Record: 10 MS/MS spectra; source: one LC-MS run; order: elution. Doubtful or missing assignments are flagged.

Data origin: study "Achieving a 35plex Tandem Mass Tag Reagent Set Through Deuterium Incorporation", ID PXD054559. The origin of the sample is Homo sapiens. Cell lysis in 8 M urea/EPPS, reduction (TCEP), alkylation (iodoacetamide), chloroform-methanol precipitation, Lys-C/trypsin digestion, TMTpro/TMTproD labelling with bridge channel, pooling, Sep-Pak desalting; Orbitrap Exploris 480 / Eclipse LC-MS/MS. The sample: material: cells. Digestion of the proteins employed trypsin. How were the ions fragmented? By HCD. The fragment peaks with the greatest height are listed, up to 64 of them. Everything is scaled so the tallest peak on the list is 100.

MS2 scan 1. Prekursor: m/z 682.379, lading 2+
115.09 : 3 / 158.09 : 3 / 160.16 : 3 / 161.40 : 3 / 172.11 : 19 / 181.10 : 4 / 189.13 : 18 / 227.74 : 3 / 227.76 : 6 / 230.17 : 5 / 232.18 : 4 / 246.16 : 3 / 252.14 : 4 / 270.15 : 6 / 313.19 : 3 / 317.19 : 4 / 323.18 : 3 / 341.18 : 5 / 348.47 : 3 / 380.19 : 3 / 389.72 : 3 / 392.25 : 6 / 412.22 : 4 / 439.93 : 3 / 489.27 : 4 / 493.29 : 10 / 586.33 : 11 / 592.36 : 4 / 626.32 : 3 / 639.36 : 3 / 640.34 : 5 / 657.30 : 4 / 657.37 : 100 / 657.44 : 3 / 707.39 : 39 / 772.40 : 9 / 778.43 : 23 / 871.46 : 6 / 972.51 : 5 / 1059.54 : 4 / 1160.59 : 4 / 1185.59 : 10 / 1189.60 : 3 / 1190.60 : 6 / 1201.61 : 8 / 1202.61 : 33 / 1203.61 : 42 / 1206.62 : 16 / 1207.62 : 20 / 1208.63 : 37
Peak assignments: 189.13 is y1 | 246.16 is y2 | 317.19 is y3 | 489.27 is y5 | 586.33 is y6 | 657.37 is y7 | 772.40 is y8 | 871.46 is y9 | 972.51 is y10 | 392.25 is b1 | 493.29 is b2 | 592.36 is b3 | 707.39 is b4 | 778.43 is b5 | 172.11 is y1-NH3 | 639.36 is y7-H2O | 640.34 is y7-NH3 | 252.14 is int. APT-H2O | 270.15 is int. APT | 341.18 is int. APTA
Putative IDs: {"(tmtpro)-STVDAPTAAGR(me)": "probable"}
Matched intensity: 54%
Protein's organism: Homo sapiens
Precursor neutral mass: 1362.743 Da

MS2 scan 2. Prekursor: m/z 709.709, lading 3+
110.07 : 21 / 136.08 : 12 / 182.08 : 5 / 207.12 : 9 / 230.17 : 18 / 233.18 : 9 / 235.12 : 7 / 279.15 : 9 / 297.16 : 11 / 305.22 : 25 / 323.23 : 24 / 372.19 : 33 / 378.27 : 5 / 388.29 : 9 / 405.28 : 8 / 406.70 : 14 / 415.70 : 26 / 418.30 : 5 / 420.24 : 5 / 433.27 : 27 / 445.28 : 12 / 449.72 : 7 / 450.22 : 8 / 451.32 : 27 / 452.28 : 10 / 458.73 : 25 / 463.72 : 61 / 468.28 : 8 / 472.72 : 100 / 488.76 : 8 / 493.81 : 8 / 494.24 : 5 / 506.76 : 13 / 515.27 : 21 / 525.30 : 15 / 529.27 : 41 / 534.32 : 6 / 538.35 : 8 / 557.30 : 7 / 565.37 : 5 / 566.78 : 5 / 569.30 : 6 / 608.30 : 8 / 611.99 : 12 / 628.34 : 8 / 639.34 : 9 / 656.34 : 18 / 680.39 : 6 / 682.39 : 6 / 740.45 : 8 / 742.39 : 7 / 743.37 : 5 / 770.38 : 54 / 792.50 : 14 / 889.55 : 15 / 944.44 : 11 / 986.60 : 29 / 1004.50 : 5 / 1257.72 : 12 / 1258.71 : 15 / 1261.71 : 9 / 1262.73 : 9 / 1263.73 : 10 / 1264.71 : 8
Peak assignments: 451.32 is y1 | 529.27 is b6 | 743.37 is b8 | 944.44 is b10 | 136.08 is imm(Y) | 305.22 is whole tag
Putative IDs: {"VSPASSVDSNIPSSQGYK(tmtpro)": "unlikely", "(tmtpro)-QEGSQEANRAGENK(tmtpro) with an M+1 precursor": "unlikely"}
Precursor neutral mass: 2126.105 Da

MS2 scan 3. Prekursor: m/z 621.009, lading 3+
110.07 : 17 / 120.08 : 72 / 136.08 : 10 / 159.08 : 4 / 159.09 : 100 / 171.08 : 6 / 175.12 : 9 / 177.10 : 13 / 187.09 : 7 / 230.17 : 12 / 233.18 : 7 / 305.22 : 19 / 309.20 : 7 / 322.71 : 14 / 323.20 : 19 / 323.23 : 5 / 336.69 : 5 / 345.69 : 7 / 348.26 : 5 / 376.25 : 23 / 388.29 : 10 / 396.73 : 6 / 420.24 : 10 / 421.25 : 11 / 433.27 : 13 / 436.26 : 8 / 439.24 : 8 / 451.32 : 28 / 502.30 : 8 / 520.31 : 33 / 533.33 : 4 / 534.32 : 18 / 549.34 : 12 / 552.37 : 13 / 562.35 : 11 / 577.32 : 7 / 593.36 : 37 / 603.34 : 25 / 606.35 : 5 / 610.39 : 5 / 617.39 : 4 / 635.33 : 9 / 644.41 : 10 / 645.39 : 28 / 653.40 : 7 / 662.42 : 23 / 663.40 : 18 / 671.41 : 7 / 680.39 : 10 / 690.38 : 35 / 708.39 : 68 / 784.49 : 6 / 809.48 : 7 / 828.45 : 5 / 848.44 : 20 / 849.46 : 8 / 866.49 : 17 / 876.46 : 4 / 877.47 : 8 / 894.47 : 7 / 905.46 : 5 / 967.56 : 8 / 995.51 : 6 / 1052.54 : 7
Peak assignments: 451.32 is y1 | 662.42 is y3 | 809.48 is y4 | 967.56 is y6 | 577.32 is y7²⁺ | 376.25 is b1 | 433.27 is b2 | 520.31 is b3 | 708.39 is b5 | 894.47 is b6 | 995.51 is b7 | 1052.54 is b8 | 644.41 is y3-H2O | 645.39 is y3-NH3 | 322.71 is y3-H2O²⁺ | 323.20 is y3-NH3²⁺ | 396.73 is y4-NH3²⁺ | 502.30 is b3-H2O | 603.34 is b4-H2O | 690.38 is b5-H2O | 876.46 is b6-H2O | 348.26 is a1 | 159.08 is int. TG | 120.08 is imm(F) | 159.09 is imm(W) | 305.22 is whole tag
Putative IDs: {"(tmtpro)-AGSTSWTGFQT(-h2o)K(tmtpro)": "unlikely"}
Precursor neutral mass: 1860.005 Da

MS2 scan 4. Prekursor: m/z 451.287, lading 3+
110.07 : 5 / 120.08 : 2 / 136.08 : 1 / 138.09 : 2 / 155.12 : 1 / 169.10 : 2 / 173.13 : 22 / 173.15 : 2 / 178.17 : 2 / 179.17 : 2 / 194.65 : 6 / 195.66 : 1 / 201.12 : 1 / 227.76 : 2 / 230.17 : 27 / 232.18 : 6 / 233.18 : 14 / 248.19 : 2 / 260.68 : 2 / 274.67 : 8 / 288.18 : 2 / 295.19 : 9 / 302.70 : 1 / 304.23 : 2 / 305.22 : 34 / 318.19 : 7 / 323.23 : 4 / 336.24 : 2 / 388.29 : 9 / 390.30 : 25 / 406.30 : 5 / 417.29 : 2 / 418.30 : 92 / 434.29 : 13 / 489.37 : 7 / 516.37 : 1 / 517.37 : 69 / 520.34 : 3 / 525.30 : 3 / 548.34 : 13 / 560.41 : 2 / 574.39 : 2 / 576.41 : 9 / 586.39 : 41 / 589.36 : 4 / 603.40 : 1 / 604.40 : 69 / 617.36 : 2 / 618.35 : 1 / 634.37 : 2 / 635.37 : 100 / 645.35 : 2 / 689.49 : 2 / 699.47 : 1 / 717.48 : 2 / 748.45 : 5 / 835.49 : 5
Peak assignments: 520.34 is y2 | 260.68 is y2²⁺ | 635.37 is y3 | 318.19 is y3²⁺ | 748.45 is y4 | 835.49 is y5 | 418.30 is b1 | 517.37 is b2 | 604.40 is b3 | 717.48 is b4 | 434.29 is y1-NH3 | 617.36 is y3-H2O | 586.39 is b3-H2O | 699.47 is b4-H2O | 390.30 is a1 | 489.37 is a2 | 576.41 is a3 | 689.49 is a4 | 173.13 is int. SI-CO | 201.12 is int. SI | 305.22 is whole tag
Putative IDs: {"(tmtpro)-LVSIDS(-h2o)K(tmtpro)": "likely", "(tmtpro)-LVSID(-h2o)SK(tmtpro)": "unlikely"}
Precursor neutral mass: 1350.839 Da

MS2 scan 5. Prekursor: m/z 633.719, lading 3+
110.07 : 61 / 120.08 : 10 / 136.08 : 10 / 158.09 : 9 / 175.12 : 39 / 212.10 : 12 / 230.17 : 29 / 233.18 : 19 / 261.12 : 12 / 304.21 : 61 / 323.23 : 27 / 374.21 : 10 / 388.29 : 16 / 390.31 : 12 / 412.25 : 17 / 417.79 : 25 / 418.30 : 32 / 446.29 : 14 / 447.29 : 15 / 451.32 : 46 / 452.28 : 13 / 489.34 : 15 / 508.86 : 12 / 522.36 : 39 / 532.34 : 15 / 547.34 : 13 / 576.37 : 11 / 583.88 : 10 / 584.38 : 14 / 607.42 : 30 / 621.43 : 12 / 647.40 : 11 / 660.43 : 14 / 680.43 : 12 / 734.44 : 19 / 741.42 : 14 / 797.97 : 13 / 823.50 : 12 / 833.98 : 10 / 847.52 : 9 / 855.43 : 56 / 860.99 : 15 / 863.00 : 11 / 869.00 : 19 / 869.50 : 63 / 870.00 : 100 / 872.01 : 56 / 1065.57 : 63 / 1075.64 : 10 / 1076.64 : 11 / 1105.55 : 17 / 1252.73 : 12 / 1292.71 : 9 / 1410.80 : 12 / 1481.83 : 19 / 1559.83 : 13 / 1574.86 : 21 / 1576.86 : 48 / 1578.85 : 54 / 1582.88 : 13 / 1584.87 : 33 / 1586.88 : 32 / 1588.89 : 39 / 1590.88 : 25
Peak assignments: 175.12 is y1 | 607.42 is y2 | 304.21 is y2²⁺ | 823.50 is y4 | 412.25 is y4²⁺ | 418.30 is b1 | 489.34 is b2 | 576.37 is b3 | 647.40 is b4 | 734.44 is b5 | 847.52 is b6 | 1075.64 is b8 | 158.09 is y1-NH3 | 390.31 is a1 | 1076.64 is b8 iso1
Putative IDs: {"(tmtpro)-LASASLLDTDK(tmtpro)R with an M+1 precursor": "probable"}
Matched intensity: 19%
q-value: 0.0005
Protein's organism: Homo sapiens
Precursor neutral mass: 1898.135 Da (M+1 peak)

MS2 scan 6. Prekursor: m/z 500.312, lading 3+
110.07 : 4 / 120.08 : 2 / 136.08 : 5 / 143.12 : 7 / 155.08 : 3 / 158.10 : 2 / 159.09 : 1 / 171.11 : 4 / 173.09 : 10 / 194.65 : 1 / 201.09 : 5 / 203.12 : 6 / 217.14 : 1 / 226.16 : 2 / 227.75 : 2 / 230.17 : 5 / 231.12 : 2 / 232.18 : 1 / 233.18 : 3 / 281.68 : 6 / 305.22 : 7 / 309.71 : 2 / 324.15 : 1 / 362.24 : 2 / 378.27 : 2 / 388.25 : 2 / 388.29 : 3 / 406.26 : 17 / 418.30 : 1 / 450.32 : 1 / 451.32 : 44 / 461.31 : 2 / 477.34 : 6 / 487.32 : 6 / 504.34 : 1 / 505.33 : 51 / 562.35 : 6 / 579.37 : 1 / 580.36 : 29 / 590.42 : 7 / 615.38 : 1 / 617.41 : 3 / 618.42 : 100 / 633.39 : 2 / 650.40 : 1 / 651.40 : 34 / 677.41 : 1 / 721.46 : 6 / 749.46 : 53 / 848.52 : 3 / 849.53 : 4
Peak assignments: 451.32 is y1 | 226.16 is y1²⁺ | 580.36 is y2 | 651.40 is y3 | 406.26 is b1 | 505.33 is b2 | 618.42 is b3 | 749.46 is b4 | 848.52 is b5 | 562.35 is y2-H2O | 281.68 is y2-H2O²⁺ | 633.39 is y3-H2O | 487.32 is b2-H2O | 378.27 is a1 | 477.34 is a2 | 590.42 is a3 | 721.46 is a4 | 143.12 is int. VA-CO | 171.11 is int. VA | 173.09 is int. AE-CO | 201.09 is int. AE | 203.12 is int. MV-CO | 231.12 is int. MV | 305.22 is whole tag
Putative IDs: {"(tmtpro)-TVLMVAEK(tmtpro)": "confident"}
Matched intensity: 88%
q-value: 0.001
Protein's organism: Homo sapiens
Precursor neutral mass: 1497.914 Da

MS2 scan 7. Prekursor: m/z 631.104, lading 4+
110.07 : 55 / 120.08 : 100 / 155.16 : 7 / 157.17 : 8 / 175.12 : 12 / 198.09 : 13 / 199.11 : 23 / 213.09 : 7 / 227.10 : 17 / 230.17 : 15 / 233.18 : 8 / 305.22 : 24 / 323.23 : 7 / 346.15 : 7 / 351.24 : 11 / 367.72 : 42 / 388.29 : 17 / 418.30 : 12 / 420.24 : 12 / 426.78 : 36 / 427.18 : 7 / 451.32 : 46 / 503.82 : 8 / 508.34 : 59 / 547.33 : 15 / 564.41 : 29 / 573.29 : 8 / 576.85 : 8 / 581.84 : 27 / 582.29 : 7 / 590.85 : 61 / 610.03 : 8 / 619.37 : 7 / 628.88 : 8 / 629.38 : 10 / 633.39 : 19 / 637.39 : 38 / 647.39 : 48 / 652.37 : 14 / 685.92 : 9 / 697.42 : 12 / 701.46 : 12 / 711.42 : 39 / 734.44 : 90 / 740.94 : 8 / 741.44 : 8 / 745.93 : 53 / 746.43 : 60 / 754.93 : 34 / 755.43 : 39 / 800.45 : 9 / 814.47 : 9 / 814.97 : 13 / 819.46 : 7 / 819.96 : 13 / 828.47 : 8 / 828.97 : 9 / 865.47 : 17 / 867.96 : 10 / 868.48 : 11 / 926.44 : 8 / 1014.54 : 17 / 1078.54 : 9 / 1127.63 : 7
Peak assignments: 451.32 is y1 | 508.34 is y2 | 637.39 is y3 | 734.44 is y4 | 367.72 is y4²⁺ | 420.24 is b1 | 426.78 is b2²⁺ | 503.82 is b4²⁺ | 547.33 is b5²⁺ | 590.85 is b6²⁺ | 647.39 is b7²⁺ | 711.42 is b8²⁺ | 754.93 is b9²⁺ | 828.47 is b10²⁺ | 619.37 is y3-H2O | 581.84 is b6-H2O²⁺ | 745.93 is b9-H2O²⁺ | 819.46 is b10-H2O²⁺ | 819.96 is b10-NH3²⁺ | 199.11 is int. PE-CO | 227.10 is int. PE | 120.08 is imm(F) | 305.22 is whole tag | 746.43 is b9-H2O²⁺ iso1 | 755.43 is b9²⁺ iso1 | 828.97 is b10²⁺ iso1
Putative IDs: {"(tmtpro)-DK(tmtpro)PGSSLQSFMPEGK(tmtpro) with an M+1 precursor": "confident"}
Matched intensity: 67%
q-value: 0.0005
Protein's organism: Homo sapiens
Precursor neutral mass: 2520.387 Da (M+1 peak)

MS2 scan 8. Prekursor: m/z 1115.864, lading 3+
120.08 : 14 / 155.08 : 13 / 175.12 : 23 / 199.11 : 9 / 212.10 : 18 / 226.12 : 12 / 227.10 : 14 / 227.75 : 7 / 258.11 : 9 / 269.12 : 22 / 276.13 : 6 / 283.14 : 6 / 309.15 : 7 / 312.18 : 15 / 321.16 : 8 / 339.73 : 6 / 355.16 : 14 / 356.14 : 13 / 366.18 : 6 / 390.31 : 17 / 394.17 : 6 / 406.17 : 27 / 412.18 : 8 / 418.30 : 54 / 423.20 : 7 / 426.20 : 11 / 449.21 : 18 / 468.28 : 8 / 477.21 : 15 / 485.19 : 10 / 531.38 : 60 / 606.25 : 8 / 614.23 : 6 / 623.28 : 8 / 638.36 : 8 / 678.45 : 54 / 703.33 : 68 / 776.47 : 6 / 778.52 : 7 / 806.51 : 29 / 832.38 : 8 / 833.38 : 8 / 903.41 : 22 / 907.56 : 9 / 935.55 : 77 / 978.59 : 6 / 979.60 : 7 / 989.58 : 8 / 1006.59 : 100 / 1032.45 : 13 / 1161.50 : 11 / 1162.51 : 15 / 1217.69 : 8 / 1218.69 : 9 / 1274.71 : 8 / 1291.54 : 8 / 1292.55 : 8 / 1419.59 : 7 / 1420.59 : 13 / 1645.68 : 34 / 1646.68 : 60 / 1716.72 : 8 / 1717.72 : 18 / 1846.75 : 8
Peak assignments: 175.12 is y1 | 312.18 is y2 | 703.33 is y5 | 832.38 is y6 | 903.41 is y7 | 1032.45 is y8 | 1161.50 is y9 | 1419.59 is y11 | 1645.68 is y13 | 1716.72 is y14 | 418.30 is b1 | 531.38 is b2 | 678.45 is b3 | 806.51 is b4 | 935.55 is b5 | 1006.59 is b6 | 1217.69 is b8 | 1274.71 is b9 | 390.31 is a1 | 778.52 is a4 | 907.56 is a5 | 978.59 is a6 | 155.08 is int. GP | 199.11 is int. PE-CO | 212.10 is int. PN | 226.12 is int. PGA | 227.10 is int. PE | 258.11 is int. QE | 269.12 is int. PNG | 276.13 is int. FQ | 283.14 is int. APN | 355.16 is int. PGAE | 356.14 is int. PEE | 366.18 is int. PNGP | 412.18 is int. EAPN | 423.20 is int. PNGPG | 426.20 is int. QEAP | 485.19 is int. PEEE | 614.23 is int. PEEEE | 120.08 is imm(F) | 833.38 is y6 iso1 | 979.60 is a6 iso1 | 1162.51 is y9 iso1 | 1218.69 is b8 iso1 | 1420.59 is y11 iso1 | 1646.68 is y13 iso1 | 1717.72 is y14 iso1
Putative IDs: {"(tmtpro)-ILFQEAPNGPGAEAPEEEEEAEPYMHR with an M+1 precursor": "confident"}
Matched intensity: 85%
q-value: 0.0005
Protein's organism: Homo sapiens
Precursor neutral mass: 3344.570 Da (M+1 peak)

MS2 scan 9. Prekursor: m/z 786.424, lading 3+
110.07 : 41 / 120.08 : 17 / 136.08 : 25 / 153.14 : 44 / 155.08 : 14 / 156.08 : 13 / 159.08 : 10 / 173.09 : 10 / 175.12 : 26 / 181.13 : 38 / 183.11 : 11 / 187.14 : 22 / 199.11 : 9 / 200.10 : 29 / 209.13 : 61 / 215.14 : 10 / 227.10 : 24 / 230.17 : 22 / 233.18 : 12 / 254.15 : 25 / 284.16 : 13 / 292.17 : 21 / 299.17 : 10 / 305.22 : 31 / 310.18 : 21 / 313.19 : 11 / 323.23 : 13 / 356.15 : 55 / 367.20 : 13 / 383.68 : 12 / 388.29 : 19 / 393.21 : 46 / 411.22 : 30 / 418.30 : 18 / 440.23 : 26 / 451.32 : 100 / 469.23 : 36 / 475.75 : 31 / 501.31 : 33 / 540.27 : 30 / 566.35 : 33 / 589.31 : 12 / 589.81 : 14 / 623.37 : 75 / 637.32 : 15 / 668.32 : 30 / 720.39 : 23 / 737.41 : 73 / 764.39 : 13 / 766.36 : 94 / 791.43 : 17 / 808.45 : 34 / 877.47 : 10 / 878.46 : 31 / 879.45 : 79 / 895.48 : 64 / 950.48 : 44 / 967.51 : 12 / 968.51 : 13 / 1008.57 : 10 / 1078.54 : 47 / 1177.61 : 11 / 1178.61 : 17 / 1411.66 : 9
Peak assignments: 175.12 is y1 | 440.23 is y7²⁺ | 766.36 is b4 | 879.45 is b5 | 950.48 is b6 | 110.07 is imm(H)
Putative IDs: {"(tmtpro)-MQSDLARLQEGRQPEHR with an M+2 precursor": "possible"}
Precursor neutral mass: 2356.250 Da (M+2 peak)

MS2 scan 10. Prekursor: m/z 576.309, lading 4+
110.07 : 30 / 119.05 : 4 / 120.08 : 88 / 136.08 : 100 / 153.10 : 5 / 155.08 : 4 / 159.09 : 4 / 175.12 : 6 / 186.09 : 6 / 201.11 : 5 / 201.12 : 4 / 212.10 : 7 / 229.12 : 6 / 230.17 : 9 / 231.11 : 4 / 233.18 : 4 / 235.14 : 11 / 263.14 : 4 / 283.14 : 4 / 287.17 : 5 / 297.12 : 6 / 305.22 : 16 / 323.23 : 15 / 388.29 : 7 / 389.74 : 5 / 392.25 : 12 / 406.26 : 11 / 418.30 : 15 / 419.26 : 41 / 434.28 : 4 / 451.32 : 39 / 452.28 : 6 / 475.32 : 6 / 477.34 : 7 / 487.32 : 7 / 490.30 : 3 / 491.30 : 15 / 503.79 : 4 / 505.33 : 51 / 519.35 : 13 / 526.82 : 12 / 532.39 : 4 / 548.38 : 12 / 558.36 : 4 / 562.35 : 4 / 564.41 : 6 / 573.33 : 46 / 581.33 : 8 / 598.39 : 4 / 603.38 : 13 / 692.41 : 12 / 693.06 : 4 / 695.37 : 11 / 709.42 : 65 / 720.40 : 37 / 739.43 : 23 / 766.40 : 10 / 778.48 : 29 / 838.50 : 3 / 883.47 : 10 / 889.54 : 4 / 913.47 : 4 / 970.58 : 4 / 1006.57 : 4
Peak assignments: 451.32 is y1 | 598.39 is y2 | 778.48 is y4 | 389.74 is y4²⁺ | 1006.57 is y6 | 503.79 is y6²⁺ | 419.26 is b1 | 573.33 is b3 | 720.40 is b4 | 883.47 is b5 | 692.41 is a4 | 155.08 is int. PG | 186.09 is int. AN | 201.12 is int. VE-CO | 212.10 is int. NP | 229.12 is int. VE | 231.11 is int. T(-h2o)F | 235.14 is int. YV-CO | 263.14 is int. YV | 283.14 is int. ANP | 120.08 is imm(F) | 136.08 is imm(Y) | 305.22 is whole tag
Putative IDs: {"(tmtpro)-NPGFYVEANPMPT(-h2o)FK(tmtpro)": "probable"}
Matched intensity: 52%
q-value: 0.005
Protein's organism: Homo sapiens
Precursor neutral mass: 2301.207 Da